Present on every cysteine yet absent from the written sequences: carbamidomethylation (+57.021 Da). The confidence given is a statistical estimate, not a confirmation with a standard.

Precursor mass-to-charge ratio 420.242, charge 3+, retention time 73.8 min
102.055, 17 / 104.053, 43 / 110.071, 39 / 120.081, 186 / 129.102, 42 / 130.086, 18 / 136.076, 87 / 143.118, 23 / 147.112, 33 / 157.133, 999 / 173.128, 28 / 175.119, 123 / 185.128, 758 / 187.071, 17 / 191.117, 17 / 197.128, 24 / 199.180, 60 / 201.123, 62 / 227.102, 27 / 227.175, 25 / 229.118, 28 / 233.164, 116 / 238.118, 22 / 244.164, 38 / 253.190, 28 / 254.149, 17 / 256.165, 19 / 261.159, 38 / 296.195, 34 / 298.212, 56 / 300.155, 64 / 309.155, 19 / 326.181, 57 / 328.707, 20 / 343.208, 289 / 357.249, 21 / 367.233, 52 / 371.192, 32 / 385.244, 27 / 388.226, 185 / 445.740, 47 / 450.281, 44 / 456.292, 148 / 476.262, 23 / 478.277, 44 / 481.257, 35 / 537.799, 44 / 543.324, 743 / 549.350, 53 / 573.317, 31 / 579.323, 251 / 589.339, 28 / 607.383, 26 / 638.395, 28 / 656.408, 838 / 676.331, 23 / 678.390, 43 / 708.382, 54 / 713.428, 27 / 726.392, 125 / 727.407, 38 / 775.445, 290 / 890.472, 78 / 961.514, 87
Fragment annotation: 102.055 [immonium E], 120.081 [immonium F], 157.133 [a2], 175.119 [y1], 185.128 [b2], 187.071 [int AD], 201.123 [int EV-CO], 227.102 [int PE], 229.118 [int EV], 256.165 [int ALA], 298.212 [b3], 300.155 [int LAD], 371.192 [int ALAD], 388.226 [y6(2+)], 445.740 [y7(2+)], 450.281 [y3], 481.257 [y8(2+)], 537.799 [y9(2+)], 549.350 [y4], 573.317 [y10(2+)], 678.390 [y5], 775.445 [y6], 890.472 [y7], 961.514 [y8]
Leading candidate: IALADPEVFKR
Match confidence: confident
Elemental formula: C58H95N15O16 | Theoretical neutral mass: 1257.7081 Da | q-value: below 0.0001 | Precursor neutral mass: 1257.704 Da

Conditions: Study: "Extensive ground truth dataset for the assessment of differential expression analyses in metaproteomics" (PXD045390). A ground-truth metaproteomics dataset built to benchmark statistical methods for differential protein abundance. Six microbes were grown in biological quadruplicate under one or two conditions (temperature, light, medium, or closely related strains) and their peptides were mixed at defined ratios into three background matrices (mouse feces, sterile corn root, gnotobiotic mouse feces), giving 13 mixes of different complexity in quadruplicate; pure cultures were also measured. Peptides were generated by digestion with trypsin. Precursors were fragmented using HCD; instrument: Orbitrap Exploris 480.